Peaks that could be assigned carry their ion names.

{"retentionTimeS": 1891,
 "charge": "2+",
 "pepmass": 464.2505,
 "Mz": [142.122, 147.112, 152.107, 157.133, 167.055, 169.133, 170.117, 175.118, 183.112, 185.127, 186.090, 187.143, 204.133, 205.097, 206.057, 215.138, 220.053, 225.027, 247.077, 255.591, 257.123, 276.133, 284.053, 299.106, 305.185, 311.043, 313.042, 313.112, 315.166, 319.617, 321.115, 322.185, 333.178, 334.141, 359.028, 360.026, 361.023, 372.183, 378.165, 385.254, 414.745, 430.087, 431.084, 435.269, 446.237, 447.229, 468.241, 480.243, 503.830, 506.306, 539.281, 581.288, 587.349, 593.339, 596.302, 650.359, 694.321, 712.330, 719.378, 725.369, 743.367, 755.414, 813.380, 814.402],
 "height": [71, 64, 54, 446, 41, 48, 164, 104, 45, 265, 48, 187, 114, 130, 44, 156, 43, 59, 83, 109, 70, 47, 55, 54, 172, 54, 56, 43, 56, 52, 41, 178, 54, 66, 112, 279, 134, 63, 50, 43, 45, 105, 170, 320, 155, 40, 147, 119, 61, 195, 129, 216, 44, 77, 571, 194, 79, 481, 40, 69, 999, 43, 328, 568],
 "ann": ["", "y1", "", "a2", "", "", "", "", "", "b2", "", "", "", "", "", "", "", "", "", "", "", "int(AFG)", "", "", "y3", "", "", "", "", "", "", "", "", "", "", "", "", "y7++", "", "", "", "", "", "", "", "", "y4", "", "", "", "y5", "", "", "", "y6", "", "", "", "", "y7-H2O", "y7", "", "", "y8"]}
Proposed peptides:
1) LAFGAYGTK	very high
Modified residues: none | Calculated monoisotopic mass: 926.4862 Da | Mass error: +0.3 ppm | Matched intensity: 39% | Cleavages seen: 7 of 8 | Precursor neutral mass: 926.486 Da

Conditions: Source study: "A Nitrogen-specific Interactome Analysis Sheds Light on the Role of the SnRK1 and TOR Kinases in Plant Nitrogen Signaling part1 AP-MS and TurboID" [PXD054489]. The sample is from Arabidopsis thaliana. Conditions of this sample: strain: PSB-D cell culture; material: cell suspension culture cells. The protein sample was treated with trypsin for digestion. Data acquired on Q Exactive.